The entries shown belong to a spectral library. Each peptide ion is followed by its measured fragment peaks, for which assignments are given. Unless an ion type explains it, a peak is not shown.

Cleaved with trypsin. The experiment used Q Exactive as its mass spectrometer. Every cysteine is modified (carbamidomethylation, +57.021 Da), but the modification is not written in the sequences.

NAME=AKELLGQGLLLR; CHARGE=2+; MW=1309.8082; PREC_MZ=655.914
| mass | Abund | Annotation |
| ----- | ----- | ----- |
| 288.206 | 28 | y2 |
| 311.172 | 13 | b3-H2O |
| 399.225 | 19 | b8++ |
| 401.290 | 13 | y3 |
| 527.352 | 19 | a5 |
| 555.353 | 68 | b5 |
| 739.438 | 36 | y7-NH3 |
| 756.484 | 100 | y7 |
| 869.552 | 24 | y8 |
| 982.635 | 68 | y9 |
| 1111.680 | 23 | y10 |
$$$$
Est. probability: 0.99